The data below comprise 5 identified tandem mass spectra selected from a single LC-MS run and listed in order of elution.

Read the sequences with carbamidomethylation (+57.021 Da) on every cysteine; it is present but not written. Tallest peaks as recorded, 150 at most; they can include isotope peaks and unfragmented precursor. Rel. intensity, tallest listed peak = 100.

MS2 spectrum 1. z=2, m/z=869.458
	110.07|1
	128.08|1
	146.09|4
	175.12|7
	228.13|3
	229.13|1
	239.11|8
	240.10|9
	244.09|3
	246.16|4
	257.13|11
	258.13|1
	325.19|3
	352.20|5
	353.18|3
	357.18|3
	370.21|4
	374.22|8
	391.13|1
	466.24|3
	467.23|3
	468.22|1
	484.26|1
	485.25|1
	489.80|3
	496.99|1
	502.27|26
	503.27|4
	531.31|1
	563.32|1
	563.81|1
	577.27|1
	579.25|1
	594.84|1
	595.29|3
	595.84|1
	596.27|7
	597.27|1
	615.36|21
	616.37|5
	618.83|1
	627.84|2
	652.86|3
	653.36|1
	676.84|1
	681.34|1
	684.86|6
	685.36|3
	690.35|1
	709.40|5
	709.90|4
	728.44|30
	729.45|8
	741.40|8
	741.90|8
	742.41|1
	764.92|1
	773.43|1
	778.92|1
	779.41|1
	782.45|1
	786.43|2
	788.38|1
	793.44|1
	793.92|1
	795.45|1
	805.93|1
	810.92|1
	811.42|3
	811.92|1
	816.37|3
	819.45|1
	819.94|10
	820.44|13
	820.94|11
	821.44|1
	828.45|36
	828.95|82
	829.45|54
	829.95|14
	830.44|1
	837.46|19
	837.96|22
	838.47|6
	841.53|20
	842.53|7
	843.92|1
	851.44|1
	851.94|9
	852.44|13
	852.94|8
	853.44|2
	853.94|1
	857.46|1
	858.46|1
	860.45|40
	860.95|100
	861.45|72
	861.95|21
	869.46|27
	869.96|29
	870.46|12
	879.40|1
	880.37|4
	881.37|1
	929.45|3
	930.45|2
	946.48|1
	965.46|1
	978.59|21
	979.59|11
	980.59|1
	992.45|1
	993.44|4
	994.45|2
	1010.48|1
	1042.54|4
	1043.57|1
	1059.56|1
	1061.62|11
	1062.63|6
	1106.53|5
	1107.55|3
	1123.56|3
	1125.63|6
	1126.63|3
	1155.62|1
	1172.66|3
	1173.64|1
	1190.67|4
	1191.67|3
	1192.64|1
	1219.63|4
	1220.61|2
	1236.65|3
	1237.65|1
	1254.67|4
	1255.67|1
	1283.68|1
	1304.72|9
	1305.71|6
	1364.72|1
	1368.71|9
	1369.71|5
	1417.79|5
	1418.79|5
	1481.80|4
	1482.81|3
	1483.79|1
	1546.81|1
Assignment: QQINEM[+15.9949]HLLIQQAR
Probability: 99%
Marked peaks:
m/z 860.95: parent-NH3 2+
m/z 861.45: parent-NH3 2+ isotope
m/z 860.45: parent-H2O 2+
m/z 728.44: y6
m/z 869.96: parent 2+ isotope
m/z 869.46: parent 2+
m/z 502.27: y4
m/z 837.96: parent-CH4SO 2+ isotope
m/z 861.95: parent-NH3 2+ 2nd isotope
m/z 615.36: y5
m/z 978.59: y8
m/z 841.53: y7
m/z 837.46: parent-CH4SO 2+
m/z 870.46: parent 2+ 2nd isotope
m/z 979.59: y8 isotope
m/z 1061.62: y9-CH4SO
m/z 257.13: b2
m/z 240.10: b2-NH3
m/z 1368.71: y11
m/z 729.45: y6 isotope
m/z 374.22: y3
m/z 741.90: y12 2+ isotope
m/z 239.11: b2-H2O
m/z 741.40: y12 2+
m/z 175.12: y1
m/z 842.53: y7 isotope
m/z 596.27: b5-NH3
m/z 838.47: parent-CH4SO 2+ 2nd isotope
m/z 684.86: y11 2+
m/z 1125.63: y9
m/z 1062.63: y9-CH4SO isotope
m/z 616.37: y5 isotope
m/z 1369.71: y11 isotope
m/z 1106.53: b9-NH3
m/z 709.40: y12-CH4SO 2+
m/z 352.20: b3-H2O
m/z 1417.79: y12-CH4SO
m/z 1418.79: y12-CH4SO isotope
m/z 503.27: y4 isotope
m/z 246.16: y2
m/z 370.21: b3
m/z 1481.80: y12
m/z 1190.67: y10-CH4SO
m/z 993.44: b8-NH3
m/z 709.90: y12-CH4SO 2+ isotope
m/z 880.37: b7-NH3
m/z 1219.63: b10-NH3
m/z 1254.67: y10
m/z 467.23: b4-NH3
m/z 1482.81: y12 isotope
m/z 353.18: b3-NH3
m/z 1191.67: y10-CH4SO isotope
m/z 1126.63: y9 isotope
m/z 652.86: y11-CH4SO 2+
m/z 466.24: b4-H2O
m/z 685.36: y11 2+ isotope
m/z 489.80: y8 2+
m/z 228.13: int. IN
m/z 1236.65: b10
m/z 595.29: b5-H2O
m/z 244.09: int. NE
m/z 1107.55: b9-NH3 isotope
m/z 1123.56: b9
m/z 627.84: y10 2+
m/z 994.45: b8-NH3 isotope
m/z 946.48: b8-CH4SO
m/z 391.13: int. NEM[+15.9949]
m/z 563.32: y9 2+
m/z 881.37: b7-NH3 isotope
m/z 653.36: y11-CH4SO 2+ isotope
m/z 484.26: b4
m/z 1237.65: b10 isotope
m/z 485.25: y4-NH3
m/z 595.84: y10-CH4SO 2+
m/z 618.83: b10 2+
m/z 980.59: y8 2nd isotope
m/z 1255.67: y10 isotope
m/z 229.13: a2
m/z 597.27: b5-NH3 isotope
m/z 1364.72: b11
m/z 1010.48: b8
m/z 1059.56: b9-CH4SO
m/z 258.13: b2 isotope
m/z 110.07: imm H

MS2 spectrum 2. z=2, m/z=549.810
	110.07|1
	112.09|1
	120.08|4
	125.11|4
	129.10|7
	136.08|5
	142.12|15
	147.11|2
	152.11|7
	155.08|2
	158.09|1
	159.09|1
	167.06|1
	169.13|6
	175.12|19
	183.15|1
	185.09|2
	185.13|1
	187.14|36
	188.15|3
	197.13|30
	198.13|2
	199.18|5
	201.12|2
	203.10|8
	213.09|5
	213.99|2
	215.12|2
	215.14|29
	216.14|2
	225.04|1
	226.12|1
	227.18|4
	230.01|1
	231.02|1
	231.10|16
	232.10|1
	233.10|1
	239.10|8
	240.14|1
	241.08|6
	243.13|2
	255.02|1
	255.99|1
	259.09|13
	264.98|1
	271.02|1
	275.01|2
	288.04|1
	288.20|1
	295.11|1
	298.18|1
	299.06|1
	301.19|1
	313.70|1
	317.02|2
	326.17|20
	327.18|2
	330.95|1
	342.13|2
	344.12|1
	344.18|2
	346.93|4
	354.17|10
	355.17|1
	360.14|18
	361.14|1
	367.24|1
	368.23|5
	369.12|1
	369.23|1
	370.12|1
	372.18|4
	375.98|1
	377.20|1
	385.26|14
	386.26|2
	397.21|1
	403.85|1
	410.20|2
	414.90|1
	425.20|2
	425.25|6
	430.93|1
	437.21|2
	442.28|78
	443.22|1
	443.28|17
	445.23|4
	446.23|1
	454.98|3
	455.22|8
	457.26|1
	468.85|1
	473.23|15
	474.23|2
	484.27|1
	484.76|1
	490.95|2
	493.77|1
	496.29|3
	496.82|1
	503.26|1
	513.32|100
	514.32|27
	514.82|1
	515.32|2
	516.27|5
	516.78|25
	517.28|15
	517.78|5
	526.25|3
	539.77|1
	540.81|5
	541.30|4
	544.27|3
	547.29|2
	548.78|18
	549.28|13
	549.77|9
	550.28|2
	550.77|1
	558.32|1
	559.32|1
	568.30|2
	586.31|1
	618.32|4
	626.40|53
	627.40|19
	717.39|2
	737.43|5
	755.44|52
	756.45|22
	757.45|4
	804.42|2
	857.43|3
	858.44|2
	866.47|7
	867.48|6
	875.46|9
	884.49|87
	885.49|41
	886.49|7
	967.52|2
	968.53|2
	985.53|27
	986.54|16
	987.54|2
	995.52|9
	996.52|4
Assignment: LTEQ[+0.9840]LAGPLR
Probability: 99%
Marked peaks:
m/z 513.32: y5
m/z 884.49: y8
m/z 442.28: y4
m/z 626.40: y6
m/z 755.44: y7
m/z 885.49: y8 isotope
m/z 187.14: a2
m/z 197.13: b2-H2O
m/z 215.14: b2
m/z 514.32: y5 isotope
m/z 985.53: y9
m/z 756.45: y7 isotope
m/z 326.17: b3-H2O
m/z 627.40: y6 isotope
m/z 175.12: y1
m/z 360.14: int. TEQ[+0.9840]
m/z 443.28: y4 isotope
m/z 231.10: int. TE
m/z 986.54: y9 isotope
m/z 473.23: b4
m/z 385.26: y3
m/z 259.09: int. EQ[+0.9840]
m/z 354.17: int. EQ[+0.9840]L-H2O
m/z 203.10: int. TE-CO
m/z 455.22: b4-H2O
m/z 886.49: y8 2nd isotope
m/z 866.47: y8-H2O
m/z 425.25: y4-NH3
m/z 241.08: int. EQ[+0.9840]-H2O
m/z 213.09: int. TE-H2O
m/z 368.23: y3-NH3
m/z 540.81: parent-H2O 2+
m/z 757.45: y7 2nd isotope
m/z 541.30: parent-NH3 2+
m/z 445.23: a4
m/z 372.18: int. EQ[+0.9840]L
m/z 188.15: a2 isotope
m/z 496.29: y5-NH3
m/z 515.32: y5 2nd isotope
m/z 987.54: y9 2nd isotope
m/z 344.18: b3
m/z 474.23: b4 isotope
m/z 568.30: b5-H2O
m/z 155.08: int. GP
m/z 342.13: int. TEQ[+0.9840]-H2O
m/z 243.13: int. Q[+0.9840]L
m/z 216.14: b2 isotope
m/z 327.18: b3-H2O isotope
m/z 198.13: b2-H2O isotope
m/z 967.52: y9-H2O
m/z 386.26: y3 isotope
m/z 288.20: y2
m/z 361.14: int. TEQ[+0.9840] isotope
m/z 446.23: a4 isotope
m/z 158.09: y1-NH3
m/z 586.31: b5
m/z 355.17: int. EQ[+0.9840]L-H2O isotope
m/z 484.27: y9-H2O 2+
m/z 185.13: int. LA
m/z 313.70: y6 2+
m/z 226.12: int. AGP
m/z 558.32: a5
m/z 369.23: y3-NH3 isotope
m/z 232.10: int. TE isotope
m/z 112.09: imm R-NH3
m/z 484.76: y9-NH3 2+

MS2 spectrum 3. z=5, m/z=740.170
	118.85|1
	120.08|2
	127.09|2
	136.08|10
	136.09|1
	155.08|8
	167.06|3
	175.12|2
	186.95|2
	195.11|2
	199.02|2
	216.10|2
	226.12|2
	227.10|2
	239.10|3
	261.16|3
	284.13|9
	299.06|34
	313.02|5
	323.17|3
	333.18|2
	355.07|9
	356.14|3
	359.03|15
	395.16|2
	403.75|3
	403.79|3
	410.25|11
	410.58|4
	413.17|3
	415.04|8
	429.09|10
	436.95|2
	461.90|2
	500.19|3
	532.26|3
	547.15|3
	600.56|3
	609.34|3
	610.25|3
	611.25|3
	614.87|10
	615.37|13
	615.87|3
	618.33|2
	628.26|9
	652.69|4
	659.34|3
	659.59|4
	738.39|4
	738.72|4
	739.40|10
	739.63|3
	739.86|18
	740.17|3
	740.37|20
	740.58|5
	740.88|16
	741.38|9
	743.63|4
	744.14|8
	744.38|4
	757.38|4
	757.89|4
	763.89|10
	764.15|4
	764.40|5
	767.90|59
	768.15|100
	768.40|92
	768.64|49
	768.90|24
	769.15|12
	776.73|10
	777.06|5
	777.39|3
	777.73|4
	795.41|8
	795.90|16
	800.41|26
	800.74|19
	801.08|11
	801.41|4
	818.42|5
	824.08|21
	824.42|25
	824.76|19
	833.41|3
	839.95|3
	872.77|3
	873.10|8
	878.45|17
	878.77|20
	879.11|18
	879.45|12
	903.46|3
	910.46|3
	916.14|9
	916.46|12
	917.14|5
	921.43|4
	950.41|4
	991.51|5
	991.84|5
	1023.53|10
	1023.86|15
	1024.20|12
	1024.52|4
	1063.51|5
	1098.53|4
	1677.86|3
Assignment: GPEESQPPQLYAADEEEAPGTRDPTRLRPVYAR selected as M+1
Probability: 90%
Marked peaks:
m/z 800.41: y21 3+
m/z 824.42: y22 3+ isotope
m/z 824.08: y22 3+
m/z 878.77: y23 3+ isotope
m/z 800.74: y21 3+ isotope
m/z 824.76: y22 3+ 2nd isotope
m/z 879.11: y23 3+ 2nd isotope
m/z 878.45: y23 3+
m/z 1023.86: y27 3+ isotope
m/z 615.37: y10 2+ isotope
m/z 879.45: y23 3+ 3rd isotope
m/z 1024.20: y27 3+ 2nd isotope
m/z 801.08: y21 3+ 2nd isotope
m/z 410.25: y10 3+
m/z 776.73: y20 3+
m/z 614.87: y10 2+
m/z 1023.53: y27 3+
m/z 136.08: imm Y
m/z 284.13: b3
m/z 916.14: y24 3+
m/z 628.26: b6
m/z 155.08: b2
m/z 1063.51: b10
m/z 777.06: y20 3+ isotope
m/z 410.58: y10 3+ isotope
m/z 950.41: b9
m/z 738.72: y19 3+ isotope
m/z 801.41: y21 3+ 3rd isotope
m/z 738.39: y19 3+
m/z 777.39: y20 3+ 2nd isotope
m/z 323.17: int. QPP
m/z 610.25: b6-H2O
m/z 500.19: b5
m/z 609.34: y16 3+
m/z 356.14: int. PEE
m/z 413.17: b4
m/z 615.87: y10 2+ 2nd isotope
m/z 611.25: b6-H2O isotope
m/z 127.09: a2
m/z 226.12: int. APG
m/z 395.16: b4-H2O
m/z 175.12: y1

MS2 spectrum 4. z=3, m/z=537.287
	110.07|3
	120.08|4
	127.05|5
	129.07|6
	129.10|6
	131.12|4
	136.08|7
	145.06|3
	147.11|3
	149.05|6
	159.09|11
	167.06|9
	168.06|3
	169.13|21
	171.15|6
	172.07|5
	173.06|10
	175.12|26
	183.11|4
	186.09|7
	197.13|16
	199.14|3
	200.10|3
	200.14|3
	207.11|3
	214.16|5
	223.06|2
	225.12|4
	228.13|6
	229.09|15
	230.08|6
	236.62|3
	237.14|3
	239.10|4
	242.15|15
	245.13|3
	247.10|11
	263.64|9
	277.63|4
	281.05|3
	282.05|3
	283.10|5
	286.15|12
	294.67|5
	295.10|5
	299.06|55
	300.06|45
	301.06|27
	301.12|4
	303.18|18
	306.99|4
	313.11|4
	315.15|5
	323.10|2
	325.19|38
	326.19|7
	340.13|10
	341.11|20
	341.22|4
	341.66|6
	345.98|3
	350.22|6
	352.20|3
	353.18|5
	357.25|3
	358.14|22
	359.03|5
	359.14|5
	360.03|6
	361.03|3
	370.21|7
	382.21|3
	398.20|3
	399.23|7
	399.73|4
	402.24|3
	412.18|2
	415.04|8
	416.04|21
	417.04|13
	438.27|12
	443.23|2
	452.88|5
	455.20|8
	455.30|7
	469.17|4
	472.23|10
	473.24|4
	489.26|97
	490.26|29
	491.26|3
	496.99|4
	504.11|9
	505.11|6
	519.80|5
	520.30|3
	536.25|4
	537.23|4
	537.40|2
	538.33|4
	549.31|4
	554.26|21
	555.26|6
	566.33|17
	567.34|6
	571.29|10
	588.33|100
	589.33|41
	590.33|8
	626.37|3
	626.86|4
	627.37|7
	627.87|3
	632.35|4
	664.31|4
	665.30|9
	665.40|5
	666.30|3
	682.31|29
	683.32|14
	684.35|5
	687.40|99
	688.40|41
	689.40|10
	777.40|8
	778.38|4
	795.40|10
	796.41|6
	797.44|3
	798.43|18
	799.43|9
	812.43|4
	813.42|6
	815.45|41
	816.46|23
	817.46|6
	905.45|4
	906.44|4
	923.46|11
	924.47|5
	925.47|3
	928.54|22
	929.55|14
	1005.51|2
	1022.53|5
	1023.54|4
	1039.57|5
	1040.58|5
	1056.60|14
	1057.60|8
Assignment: GN[+0.9840]GQPVQLQVVWQR
Probability: 90%
Competing matches: GNGQ[+0.9840]PVQLQVVWQR [5%]
Too few site-determining ions to place the modification firmly.
Marked peaks (best match):
m/z 588.33: y4
m/z 687.40: y5
m/z 489.26: y3
m/z 589.33: y4 isotope
m/z 688.40: y5 isotope
m/z 815.45: y6
m/z 325.19: int. QPV
m/z 490.26: y3 isotope
m/z 682.31: b7
m/z 175.12: y1
m/z 816.46: y6 isotope
m/z 358.14: b4
m/z 928.54: y7
m/z 554.26: b6
m/z 169.13: int. PV-CO
m/z 341.11: b4-NH3
m/z 303.18: y2
m/z 798.43: y6-NH3
m/z 566.33: int. PVQLQ
m/z 197.13: int. PV
m/z 242.15: int. QL
m/z 1056.60: y8
m/z 683.32: b7 isotope
m/z 929.55: y7 isotope
m/z 438.27: int. PVQL
m/z 286.15: y2-NH3
m/z 923.46: b9
m/z 159.09: imm W
m/z 689.40: y5 2nd isotope
m/z 340.13: b4-H2O
m/z 795.40: b8
m/z 173.06: b2
m/z 472.23: y3-NH3
m/z 665.30: b7-NH3
m/z 799.43: y6-NH3 isotope
m/z 777.40: b8-H2O
m/z 1057.60: y8 isotope
m/z 590.33: y4 2nd isotope
m/z 326.19: int. QPV isotope
m/z 186.09: int. GQ
m/z 370.21: int. QLQ
m/z 230.08: b3
m/z 567.34: int. PVQLQ isotope
m/z 796.41: b8 isotope
m/z 171.15: int. VV-CO
m/z 228.13: int. VQ
m/z 817.46: y6 2nd isotope
m/z 555.26: b6 isotope
m/z 294.67: y4 2+
m/z 665.40: int. PVQLQV
m/z 359.14: b4 isotope
m/z 214.16: int. QL-CO
m/z 1039.57: y8-NH3
m/z 1022.53: b10
m/z 315.15: int. WQ
m/z 1040.58: y8-NH3 isotope
m/z 924.47: b9 isotope
m/z 906.44: b9-NH3
m/z 664.31: b7-H2O
m/z 905.45: b9-H2O
m/z 1023.54: b10 isotope
m/z 626.86: y10 2+
m/z 301.12: int. N[+0.9840]GQ
m/z 473.24: y3-NH3 isotope
m/z 778.38: b8-NH3
m/z 341.22: int. VQL
m/z 145.06: a2
m/z 236.62: y3-NH3 2+
m/z 200.14: int. VQ-CO
m/z 491.26: y3 2nd isotope
m/z 666.30: b7-NH3 isotope
m/z 925.47: b9 2nd isotope
m/z 245.13: y3 2+
m/z 199.14: int. VV
m/z 382.21: int. GQPV
m/z 1005.51: b10-NH3

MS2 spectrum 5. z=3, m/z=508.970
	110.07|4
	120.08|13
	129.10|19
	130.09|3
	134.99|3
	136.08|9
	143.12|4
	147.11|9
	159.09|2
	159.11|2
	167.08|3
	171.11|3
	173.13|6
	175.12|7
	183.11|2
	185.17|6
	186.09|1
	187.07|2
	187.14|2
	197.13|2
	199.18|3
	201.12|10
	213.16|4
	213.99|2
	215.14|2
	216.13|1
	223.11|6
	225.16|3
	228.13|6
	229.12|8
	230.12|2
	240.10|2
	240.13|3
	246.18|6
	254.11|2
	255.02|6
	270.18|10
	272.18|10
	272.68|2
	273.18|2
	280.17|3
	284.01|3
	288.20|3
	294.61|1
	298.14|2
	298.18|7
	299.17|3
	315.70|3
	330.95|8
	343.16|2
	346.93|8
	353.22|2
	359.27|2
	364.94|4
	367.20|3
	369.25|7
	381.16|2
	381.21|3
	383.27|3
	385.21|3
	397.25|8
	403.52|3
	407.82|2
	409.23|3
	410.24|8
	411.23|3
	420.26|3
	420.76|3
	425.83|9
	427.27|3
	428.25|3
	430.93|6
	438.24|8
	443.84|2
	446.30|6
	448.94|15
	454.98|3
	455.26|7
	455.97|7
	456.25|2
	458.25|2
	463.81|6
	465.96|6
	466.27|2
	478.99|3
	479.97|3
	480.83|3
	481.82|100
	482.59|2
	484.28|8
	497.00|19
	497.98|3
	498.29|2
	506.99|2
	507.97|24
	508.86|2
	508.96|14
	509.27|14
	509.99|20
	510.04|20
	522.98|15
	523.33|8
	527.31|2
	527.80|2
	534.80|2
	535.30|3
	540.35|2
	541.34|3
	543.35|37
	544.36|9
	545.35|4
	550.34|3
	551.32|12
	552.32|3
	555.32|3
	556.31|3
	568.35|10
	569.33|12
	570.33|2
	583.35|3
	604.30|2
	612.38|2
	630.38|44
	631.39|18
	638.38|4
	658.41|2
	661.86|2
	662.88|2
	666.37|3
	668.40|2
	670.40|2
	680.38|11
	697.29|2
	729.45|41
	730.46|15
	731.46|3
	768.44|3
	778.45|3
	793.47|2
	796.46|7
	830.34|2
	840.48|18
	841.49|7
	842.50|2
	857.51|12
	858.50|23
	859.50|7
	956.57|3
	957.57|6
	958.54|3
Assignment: LGQGVLVQ[+0.9840]VSPSLVK
Probability: 90%
Marked peaks:
m/z 630.38: y6
m/z 729.45: y7
m/z 543.35: y5
m/z 858.50: y8
m/z 129.10: y1-H2O
m/z 840.48: y8-H2O
m/z 631.39: y6 isotope
m/z 730.46: y7 isotope
m/z 551.32: b6-NH3
m/z 270.18: int. GVL
m/z 568.35: b6
m/z 272.18: y5 2+
m/z 544.36: y5 isotope
m/z 147.11: y1
m/z 438.24: b5-NH3
m/z 397.25: int. PSLV
m/z 298.18: int. PSL
m/z 455.26: b5
m/z 796.46: b8
m/z 369.25: int. GVLV
m/z 841.49: y8-H2O isotope
m/z 246.18: y2
m/z 957.57: y9
m/z 446.30: y4
m/z 143.12: a2
m/z 280.17: int. PSL-H2O
m/z 299.17: b3
m/z 171.11: b2
m/z 552.32: b6-NH3 isotope
m/z 427.27: a5
m/z 315.70: y6 2+
m/z 778.45: b8-H2O
m/z 130.09: y1-NH3
m/z 550.34: b6-H2O
m/z 731.46: y7 2nd isotope
m/z 385.21: int. SPSL
m/z 842.50: y8-H2O 2nd isotope
m/z 359.27: y3
m/z 527.31: y10-NH3 2+
m/z 215.14: y4-NH3 2+
m/z 540.35: a6
m/z 612.38: y6-H2O
m/z 272.68: y5 2+ isotope

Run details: The sample originates from Homo sapiens. Proteins were cut into peptides with trypsin. The data were collected using HCD fragmentation.